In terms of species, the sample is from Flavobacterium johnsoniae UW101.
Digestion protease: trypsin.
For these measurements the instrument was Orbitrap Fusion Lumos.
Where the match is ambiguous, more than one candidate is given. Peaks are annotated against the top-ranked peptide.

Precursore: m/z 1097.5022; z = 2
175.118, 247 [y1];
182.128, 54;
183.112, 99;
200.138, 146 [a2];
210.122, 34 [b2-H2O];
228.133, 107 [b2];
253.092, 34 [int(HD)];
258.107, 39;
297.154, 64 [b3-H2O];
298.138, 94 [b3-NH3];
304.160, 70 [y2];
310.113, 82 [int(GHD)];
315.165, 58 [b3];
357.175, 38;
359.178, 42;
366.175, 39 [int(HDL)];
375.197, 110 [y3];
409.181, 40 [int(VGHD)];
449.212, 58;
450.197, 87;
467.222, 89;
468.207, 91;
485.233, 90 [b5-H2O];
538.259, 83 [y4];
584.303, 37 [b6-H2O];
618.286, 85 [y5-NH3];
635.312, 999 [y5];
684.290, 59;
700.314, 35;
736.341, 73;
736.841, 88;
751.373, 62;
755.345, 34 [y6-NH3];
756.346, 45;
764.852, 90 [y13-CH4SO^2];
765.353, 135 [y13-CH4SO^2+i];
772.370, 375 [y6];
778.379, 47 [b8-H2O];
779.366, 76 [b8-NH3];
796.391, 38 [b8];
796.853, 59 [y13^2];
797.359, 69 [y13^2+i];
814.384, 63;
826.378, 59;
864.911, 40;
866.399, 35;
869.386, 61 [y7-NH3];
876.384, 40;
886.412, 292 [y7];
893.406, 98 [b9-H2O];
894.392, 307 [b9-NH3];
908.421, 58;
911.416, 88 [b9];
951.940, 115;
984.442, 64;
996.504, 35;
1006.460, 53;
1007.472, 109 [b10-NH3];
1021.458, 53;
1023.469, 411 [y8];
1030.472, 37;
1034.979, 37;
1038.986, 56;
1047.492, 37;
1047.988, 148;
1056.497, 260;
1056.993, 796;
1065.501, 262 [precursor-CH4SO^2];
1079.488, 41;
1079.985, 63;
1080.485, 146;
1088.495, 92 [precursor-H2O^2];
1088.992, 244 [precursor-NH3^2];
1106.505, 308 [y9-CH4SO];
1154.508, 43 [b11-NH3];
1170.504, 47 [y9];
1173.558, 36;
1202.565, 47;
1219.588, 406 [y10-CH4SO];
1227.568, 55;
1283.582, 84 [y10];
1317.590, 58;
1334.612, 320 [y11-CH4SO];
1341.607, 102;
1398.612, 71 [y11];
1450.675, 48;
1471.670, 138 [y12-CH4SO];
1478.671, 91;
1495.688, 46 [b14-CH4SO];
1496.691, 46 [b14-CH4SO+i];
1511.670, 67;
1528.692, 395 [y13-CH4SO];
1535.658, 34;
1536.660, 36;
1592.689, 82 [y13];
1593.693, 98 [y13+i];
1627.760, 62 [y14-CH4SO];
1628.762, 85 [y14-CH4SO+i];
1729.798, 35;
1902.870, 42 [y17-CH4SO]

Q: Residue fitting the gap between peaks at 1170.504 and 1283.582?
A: The separation is 113.078, consistent with leucine or isoleucine (L/I) at residue mass 113.084.

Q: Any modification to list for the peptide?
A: Yes. Reportable: oxidation on M11.

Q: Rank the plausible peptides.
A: QVSSTVGHDLM(ox)HNHPYAER
Conf.: confident
Next best: -